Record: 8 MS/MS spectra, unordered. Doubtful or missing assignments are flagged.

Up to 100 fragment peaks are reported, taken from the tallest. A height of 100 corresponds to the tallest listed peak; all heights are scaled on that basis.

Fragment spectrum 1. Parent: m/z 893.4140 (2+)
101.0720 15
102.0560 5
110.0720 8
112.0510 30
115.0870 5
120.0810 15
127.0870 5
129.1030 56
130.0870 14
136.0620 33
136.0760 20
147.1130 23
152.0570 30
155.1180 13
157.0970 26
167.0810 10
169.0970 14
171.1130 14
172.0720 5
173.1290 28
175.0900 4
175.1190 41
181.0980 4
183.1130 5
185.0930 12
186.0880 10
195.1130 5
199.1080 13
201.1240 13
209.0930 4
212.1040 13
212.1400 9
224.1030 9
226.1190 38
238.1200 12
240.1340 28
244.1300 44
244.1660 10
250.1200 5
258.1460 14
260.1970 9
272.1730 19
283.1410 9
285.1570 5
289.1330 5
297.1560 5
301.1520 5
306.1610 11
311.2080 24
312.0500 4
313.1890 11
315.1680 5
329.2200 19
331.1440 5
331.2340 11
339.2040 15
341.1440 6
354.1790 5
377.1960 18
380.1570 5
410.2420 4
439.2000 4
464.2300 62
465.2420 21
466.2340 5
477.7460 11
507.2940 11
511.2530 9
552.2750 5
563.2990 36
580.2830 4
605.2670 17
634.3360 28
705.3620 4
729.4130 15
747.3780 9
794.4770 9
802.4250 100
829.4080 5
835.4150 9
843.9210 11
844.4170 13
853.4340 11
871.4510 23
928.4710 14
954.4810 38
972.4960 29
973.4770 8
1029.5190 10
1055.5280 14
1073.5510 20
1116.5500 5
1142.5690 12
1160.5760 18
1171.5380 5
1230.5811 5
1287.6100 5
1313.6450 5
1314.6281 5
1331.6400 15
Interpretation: VGSIGNSTTS[Phospho]PAAVSAMR (0.98)
Peak annotations: 175.1190 y(1), 306.1610 y(2), 377.1960 y(3), 464.2300 y(4), 563.2990 y(5), 634.3360 y(6), 802.4250 y(8), 157.0970 b(2), 244.1300 b(3), 289.1330 y(2)-NH3, 871.4510 y(9)-H3PO4, 972.4960 y(10)-H3PO4, 1073.5510 y(11)-H3PO4, 1160.5760 y(12)-H3PO4, 1331.6400 y(14)-H3PO4, 226.1190 b(3)-H2O, 339.2040 b(4)-H2O, 511.2530 b(6)-NH3, 129.1030 a(2), 844.4170 precursor-H3PO4++, 169.0970 internal-PA, 171.1130 internal-IG, 172.0720 internal-GN, 173.1290 internal-SI-CO, 183.1130 internal-SI-H2O, 201.1240 internal-SI, 240.1340 internal-PAA, 258.1460 internal-GSI, 285.1570 internal-IGN, 315.1680 internal-GSIG

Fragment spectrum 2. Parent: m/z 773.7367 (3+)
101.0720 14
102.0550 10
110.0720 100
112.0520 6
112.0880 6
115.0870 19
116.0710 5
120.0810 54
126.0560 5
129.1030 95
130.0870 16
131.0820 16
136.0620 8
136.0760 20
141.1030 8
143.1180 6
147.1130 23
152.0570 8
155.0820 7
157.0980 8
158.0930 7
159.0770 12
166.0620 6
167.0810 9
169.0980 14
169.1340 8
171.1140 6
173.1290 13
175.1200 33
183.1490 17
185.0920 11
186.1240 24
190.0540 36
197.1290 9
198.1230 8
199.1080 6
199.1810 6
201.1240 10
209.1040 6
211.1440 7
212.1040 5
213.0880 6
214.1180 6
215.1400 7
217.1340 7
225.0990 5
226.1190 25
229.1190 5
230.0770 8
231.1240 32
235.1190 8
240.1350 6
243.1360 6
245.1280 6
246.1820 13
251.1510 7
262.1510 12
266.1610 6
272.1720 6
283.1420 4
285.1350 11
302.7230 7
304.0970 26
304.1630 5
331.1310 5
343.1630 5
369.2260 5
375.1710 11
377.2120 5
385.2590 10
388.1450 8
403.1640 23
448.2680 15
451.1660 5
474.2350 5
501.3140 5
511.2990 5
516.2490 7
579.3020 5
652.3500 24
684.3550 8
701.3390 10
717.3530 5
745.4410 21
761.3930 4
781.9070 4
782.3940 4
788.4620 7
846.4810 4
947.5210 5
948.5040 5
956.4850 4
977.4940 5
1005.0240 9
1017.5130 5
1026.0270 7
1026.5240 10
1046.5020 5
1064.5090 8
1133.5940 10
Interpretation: SANDLLNKDFYHLAAGTIEVK (0.90)
Peak annotations: 147.1130 y(1), 246.1820 y(2), 788.4620 y(8), 159.0770 b(2), 388.1450 b(4), 129.1030 y(1)-H2O, 130.0870 y(1)-NH3, 131.0820 a(2), 245.1280 a(3), 343.1630 internal-NDL, 102.0550 imm. E, 110.0720 imm. H, 120.0810 imm. F, 136.0760 imm. Y

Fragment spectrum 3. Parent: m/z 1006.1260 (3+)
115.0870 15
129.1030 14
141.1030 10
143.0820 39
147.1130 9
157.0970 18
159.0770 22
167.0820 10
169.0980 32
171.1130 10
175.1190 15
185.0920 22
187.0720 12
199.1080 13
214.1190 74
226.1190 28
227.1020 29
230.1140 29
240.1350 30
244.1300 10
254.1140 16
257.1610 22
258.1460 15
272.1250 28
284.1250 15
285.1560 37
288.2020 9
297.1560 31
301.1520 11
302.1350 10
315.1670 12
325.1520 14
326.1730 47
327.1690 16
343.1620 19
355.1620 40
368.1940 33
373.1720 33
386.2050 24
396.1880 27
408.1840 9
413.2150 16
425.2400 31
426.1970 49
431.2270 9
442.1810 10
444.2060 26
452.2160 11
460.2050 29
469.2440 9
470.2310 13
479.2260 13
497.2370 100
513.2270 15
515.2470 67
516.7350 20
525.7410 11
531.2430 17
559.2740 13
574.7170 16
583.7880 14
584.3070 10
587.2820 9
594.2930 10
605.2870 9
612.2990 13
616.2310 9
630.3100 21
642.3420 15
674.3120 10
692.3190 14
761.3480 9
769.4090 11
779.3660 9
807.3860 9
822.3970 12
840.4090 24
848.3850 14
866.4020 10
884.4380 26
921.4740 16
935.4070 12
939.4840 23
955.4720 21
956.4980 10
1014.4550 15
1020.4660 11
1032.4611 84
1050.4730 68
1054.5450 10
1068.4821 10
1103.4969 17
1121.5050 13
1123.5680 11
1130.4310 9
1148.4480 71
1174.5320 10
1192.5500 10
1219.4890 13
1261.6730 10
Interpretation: AAAATEPEVVSTGVDAVSAAAPSSSSSSS[Phospho]SQK (0.45) / AAAATEPEVVSTGVDAVSAAAPSSSSSSSS[Phospho]QK (0.25) / AAAATEPEVVSTGVDAVSAAAPSSSSSS[Phospho]SSQK (0.25)
The site of the modification is ambiguous.
Peak annotations, taking the likeliest candidate: 147.1130 y(1), 616.2310 y(5), 1148.4480 y(11), 1219.4890 y(12), 143.0820 b(2), 214.1190 b(3), 285.1560 b(4), 386.2050 b(5), 515.2470 b(6), 612.2990 b(7), 840.4090 b(9), 939.4840 b(10), 129.1030 y(1)-H2O, 257.1610 y(2)-H2O, 258.1460 y(2)-NH3, 431.2270 y(4)-H3PO4, 605.2870 y(6)-H3PO4, 692.3190 y(7)-H3PO4, 1050.4730 y(11)-H3PO4, 1130.4310 y(11)-H2O, 525.7410 y(11)-H3PO4++, 1121.5050 y(12)-H3PO4, 1192.5500 y(13)-H3PO4, 368.1940 b(5)-H2O, 497.2370 b(6)-H2O, 594.2930 b(7)-H2O, 822.3970 b(9)-H2O, 921.4740 b(10)-H2O, 115.0870 a(2), 584.3070 a(7), 226.1190 internal-AAT-H2O, 230.1140 internal-SAA, 240.1350 internal-AAP, 244.1300 internal-AAT, 272.1250 internal-GVD, 284.1250 internal-ATE-H2O, 301.1520 internal-SAAA, 302.1350 internal-ATE, 315.1670 internal-AAAT, 326.1730 internal-PEV, 327.1690 internal-AAPS, 343.1620 internal-GVDA, 373.1720 internal-AATE, 425.2400 internal-PEVV

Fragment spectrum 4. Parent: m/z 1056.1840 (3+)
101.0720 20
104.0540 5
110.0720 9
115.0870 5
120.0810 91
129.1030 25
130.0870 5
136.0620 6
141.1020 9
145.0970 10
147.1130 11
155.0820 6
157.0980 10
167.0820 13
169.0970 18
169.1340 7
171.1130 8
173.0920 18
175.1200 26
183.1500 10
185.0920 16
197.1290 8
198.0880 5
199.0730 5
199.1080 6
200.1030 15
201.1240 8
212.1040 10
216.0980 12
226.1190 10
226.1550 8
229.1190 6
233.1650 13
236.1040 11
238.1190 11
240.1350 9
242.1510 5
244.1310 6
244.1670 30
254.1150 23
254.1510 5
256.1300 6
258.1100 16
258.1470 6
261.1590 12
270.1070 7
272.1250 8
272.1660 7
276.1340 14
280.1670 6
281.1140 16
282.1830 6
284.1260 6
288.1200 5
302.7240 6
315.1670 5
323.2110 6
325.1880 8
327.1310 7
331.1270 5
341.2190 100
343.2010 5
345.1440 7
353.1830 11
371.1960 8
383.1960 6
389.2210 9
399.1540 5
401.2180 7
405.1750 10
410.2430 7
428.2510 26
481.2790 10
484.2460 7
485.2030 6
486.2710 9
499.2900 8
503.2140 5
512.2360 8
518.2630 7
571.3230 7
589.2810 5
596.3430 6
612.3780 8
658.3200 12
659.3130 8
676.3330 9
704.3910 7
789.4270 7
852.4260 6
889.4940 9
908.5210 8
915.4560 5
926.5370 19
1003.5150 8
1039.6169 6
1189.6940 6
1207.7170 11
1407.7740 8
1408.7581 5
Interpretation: LFQESAIGSADATPSSVMS[Phospho]PAISNILASPPK (0.95)
Peak annotations: 147.1130 y(1), 244.1670 y(2), 341.2190 y(3), 171.1130 y(3)++, 428.2510 y(4), 499.2900 y(5), 612.3780 y(6), 926.5370 y(9), 1039.6169 y(10), 1207.7170 y(12), 261.1590 b(2), 389.2210 b(3), 518.2630 b(4), 676.3330 b(6), 789.4270 b(7), 129.1030 y(1)-H2O, 130.0870 y(1)-NH3, 226.1550 y(2)-H2O, 323.2110 y(3)-H2O, 410.2430 y(4)-H2O, 481.2790 y(5)-H2O, 908.5210 y(9)-H2O, 1189.6940 y(12)-H2O, 1407.7740 y(14)-H3PO4, 704.3910 y(14)-H3PO4++, 889.4940 y(18)-H3PO4++, 658.3200 b(6)-H2O, 659.3130 b(6)-NH3, 915.4560 b(9)-H2O, 233.1650 a(2), 141.1020 internal-PA-CO, 145.0970 internal-AT-CO, 155.0820 internal-AT-H2O, 157.0980 internal-PS-CO, 167.0820 internal-PS-H2O, 169.0970 internal-PA, 173.0920 internal-AT, 185.0920 internal-PS, 198.0880 internal-GSA-H2O, 199.1080 internal-TP, 201.1240 internal-IS, 216.0980 internal-GSA, 238.1190 internal-ASP-H2O, 240.1350 internal-IGS-H2O, 242.1510 internal-AIG, 254.1150 internal-PSS-H2O, 256.1300 internal-ASP, 258.1100 internal-QE, 258.1470 internal-IGS, 272.1250 internal-PSS, 276.1340 internal-FQ, 282.1830 internal-PAI, 288.1200 internal-ESA, 315.1670 internal-ISN, 327.1310 internal-QES-H2O, 331.1270 internal-GSAD, 345.1440 internal-QES, 353.1830 internal-ASPP, 371.1960 internal-PSSV, 596.3430 internal-PAISNI, 101.0720 imm. Q, 104.0540 imm. M, 120.0810 imm. F

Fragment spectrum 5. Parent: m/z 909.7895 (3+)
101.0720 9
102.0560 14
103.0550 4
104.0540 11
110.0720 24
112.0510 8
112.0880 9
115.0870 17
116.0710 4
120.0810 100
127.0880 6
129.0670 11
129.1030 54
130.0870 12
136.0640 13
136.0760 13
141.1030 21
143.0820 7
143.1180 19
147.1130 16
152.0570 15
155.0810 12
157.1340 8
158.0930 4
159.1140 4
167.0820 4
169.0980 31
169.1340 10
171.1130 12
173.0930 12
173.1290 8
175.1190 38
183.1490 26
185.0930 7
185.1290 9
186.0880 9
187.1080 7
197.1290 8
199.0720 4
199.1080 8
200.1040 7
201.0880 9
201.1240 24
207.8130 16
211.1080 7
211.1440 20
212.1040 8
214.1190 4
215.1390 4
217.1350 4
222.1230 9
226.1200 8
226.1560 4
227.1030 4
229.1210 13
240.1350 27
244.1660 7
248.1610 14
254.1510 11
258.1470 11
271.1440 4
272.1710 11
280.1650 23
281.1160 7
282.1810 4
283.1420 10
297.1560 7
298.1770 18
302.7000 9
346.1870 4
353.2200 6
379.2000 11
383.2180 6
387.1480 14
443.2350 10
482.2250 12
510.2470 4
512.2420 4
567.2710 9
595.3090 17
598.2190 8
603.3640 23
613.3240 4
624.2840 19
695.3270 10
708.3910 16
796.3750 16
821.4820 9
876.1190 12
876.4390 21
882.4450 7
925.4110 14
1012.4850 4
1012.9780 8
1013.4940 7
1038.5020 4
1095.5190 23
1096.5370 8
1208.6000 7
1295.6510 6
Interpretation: S[Phospho]TSEILLLDVAPLSLGIETAGGMMTK (0.60) / STS[Phospho]EILLLDVAPLSLGIETAGGMMTK (0.25) / ST[Phospho]SEILLLDVAPLSLGIETAGGMMTK (0.10)
The site of the modification is ambiguous.
Peak annotations, taking the likeliest candidate: 147.1130 y(1), 248.1610 y(2), 379.2000 y(3), 510.2470 y(4), 567.2710 y(5), 624.2840 y(6), 695.3270 y(7), 796.3750 y(8), 925.4110 y(9), 1038.5020 y(10), 1095.5190 y(11), 1208.6000 y(12), 1295.6510 y(13), 598.2190 b(5), 129.1030 y(1)-H2O, 130.0870 y(1)-NH3, 116.0710 y(2)-NH3++, 387.1480 b(4)-H3PO4, 613.3240 b(6)-H3PO4, 102.0560 imm. E, 104.0540 imm. M

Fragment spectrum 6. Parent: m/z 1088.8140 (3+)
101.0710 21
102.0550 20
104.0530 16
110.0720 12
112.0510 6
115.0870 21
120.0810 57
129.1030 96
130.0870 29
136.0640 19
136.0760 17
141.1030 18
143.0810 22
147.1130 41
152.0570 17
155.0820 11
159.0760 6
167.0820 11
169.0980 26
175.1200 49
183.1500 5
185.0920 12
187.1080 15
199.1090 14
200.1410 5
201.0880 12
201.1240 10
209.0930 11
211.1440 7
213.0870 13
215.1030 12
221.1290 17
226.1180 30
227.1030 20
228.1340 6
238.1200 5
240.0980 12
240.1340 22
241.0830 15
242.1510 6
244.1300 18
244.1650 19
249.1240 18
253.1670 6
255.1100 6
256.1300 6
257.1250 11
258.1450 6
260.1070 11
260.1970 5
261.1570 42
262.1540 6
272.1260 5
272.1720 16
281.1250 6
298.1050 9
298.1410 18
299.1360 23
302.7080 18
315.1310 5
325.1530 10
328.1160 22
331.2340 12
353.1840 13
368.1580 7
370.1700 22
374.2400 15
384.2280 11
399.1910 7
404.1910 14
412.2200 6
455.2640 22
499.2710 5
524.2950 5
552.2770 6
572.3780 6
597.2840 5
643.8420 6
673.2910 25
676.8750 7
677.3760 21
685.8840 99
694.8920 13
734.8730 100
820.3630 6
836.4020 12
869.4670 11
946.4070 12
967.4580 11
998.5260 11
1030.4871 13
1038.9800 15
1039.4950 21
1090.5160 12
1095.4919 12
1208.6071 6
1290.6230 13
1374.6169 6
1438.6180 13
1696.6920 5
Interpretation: TFYSSSAFSPSSETPEATSSGM[Oxidation]GS[Phospho]AAALQALK (0.20) / TFYSSSAFSPSSETPEATS[Phospho]SGM[Oxidation]GSAAALQALK (0.10) / TFYSSSAFS[Phospho]PSSETPEATSSGM[Oxidation]GSAAALQALK (0.10) / TFYSSSAFSPSSETPEATSS[Phospho]GM[Oxidation]GSAAALQALK (0.05)
The site of the modification is ambiguous.
Peak annotations, taking the likeliest candidate: 147.1130 y(1), 260.1970 y(2), 331.2340 y(3), 572.3780 y(5), 1095.4919 y(22)++, 249.1240 b(2), 673.2910 b(6), 129.1030 y(1)-H2O, 130.0870 y(1)-NH3, 1374.6169 y(28)-H2O++, 221.1290 a(2), 101.0710 imm. Q, 102.0550 imm. E, 104.0530 imm. M, 120.0810 imm. F, 136.0760 imm. Y

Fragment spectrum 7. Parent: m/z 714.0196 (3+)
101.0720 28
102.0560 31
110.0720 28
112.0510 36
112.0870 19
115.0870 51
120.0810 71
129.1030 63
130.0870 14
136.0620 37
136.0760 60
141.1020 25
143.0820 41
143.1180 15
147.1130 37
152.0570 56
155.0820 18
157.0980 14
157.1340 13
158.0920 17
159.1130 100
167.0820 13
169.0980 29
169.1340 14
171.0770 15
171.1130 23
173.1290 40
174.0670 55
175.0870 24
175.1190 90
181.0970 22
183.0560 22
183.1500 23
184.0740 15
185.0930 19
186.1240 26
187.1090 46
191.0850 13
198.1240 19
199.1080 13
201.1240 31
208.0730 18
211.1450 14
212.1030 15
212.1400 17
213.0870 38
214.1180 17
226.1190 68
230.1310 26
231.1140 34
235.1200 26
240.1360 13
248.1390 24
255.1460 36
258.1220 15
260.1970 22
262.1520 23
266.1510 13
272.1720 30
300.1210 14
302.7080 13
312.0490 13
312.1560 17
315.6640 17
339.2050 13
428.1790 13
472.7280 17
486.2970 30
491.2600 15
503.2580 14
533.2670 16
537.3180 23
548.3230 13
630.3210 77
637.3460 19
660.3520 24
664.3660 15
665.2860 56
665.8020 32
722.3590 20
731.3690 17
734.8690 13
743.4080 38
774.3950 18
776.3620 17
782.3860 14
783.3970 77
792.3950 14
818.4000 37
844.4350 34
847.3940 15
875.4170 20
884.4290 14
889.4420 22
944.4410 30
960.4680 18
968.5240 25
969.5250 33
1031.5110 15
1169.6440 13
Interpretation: SLPHLPS[Phospho]PTVAAASTPSSSPR (0.90) / SLPHLPSPT[Phospho]VAAASTPSSSPR (0.05)
The site of the modification is ambiguous.
Peak annotations, taking the likeliest candidate: 175.1190 y(1), 272.1720 y(2), 533.2670 y(5), 630.3210 y(6), 315.6640 y(6)++, 731.3690 y(7), 818.4000 y(8), 889.4420 y(9), 960.4680 y(10), 1031.5110 y(11), 201.1240 b(2), 548.3230 b(5), 158.0920 y(1)-NH3, 255.1460 y(2)-NH3, 173.1290 a(2), 110.0720 imm. H, 112.0870 imm. R-NH3

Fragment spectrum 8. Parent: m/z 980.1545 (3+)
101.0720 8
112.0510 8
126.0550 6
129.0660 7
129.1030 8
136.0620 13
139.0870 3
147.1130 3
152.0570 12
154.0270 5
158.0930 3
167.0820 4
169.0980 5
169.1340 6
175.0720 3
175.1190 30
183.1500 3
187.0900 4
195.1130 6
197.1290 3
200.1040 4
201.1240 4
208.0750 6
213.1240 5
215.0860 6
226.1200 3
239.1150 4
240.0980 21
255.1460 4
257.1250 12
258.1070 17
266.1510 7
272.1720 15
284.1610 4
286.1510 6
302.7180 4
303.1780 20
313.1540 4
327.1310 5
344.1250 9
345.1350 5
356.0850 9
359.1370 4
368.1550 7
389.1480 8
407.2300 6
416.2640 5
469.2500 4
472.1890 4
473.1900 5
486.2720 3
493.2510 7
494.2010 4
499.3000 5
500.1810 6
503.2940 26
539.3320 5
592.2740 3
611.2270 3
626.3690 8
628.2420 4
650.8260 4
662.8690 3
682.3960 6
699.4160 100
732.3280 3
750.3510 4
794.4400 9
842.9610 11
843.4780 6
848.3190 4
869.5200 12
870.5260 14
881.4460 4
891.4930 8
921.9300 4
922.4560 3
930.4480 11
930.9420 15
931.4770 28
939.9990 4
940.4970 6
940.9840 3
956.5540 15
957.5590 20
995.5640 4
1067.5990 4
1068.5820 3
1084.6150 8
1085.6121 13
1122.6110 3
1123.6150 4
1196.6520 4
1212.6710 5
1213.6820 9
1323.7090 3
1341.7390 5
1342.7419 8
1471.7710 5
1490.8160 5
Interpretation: ASS[Phospho]PVQESPPPPPPPAAQQQQISGPIPR (0.45) / ASSPVQES[Phospho]PPPPPPPAAQQQQISGPIPR (0.30) / AS[Phospho]SPVQESPPPPPPPAAQQQQISGPIPR (0.15)
The site of the modification is ambiguous.
Peak annotations, taking the likeliest candidate: 175.1190 y(1), 272.1720 y(2), 539.3320 y(5), 626.3690 y(6), 995.5640 y(9), 1123.6150 y(10), 1490.8160 y(14), 794.4400 y(15)++, 842.9610 y(16)++, 891.4930 y(17)++, 939.9990 y(18)++, 158.0930 y(1)-NH3, 255.1460 y(2)-NH3, 848.3190 b(8)-H2O, 101.0720 imm. Q, 940.4970 y(18)++ M+1

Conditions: The sample comes from Neurospora crassa. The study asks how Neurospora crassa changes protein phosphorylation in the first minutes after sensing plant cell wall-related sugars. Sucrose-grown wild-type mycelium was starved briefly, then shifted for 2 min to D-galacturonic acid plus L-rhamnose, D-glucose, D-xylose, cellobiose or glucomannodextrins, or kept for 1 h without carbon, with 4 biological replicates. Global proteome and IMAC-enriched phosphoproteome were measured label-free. Proteins were digested with trypsin. Instrument = Q Exactive.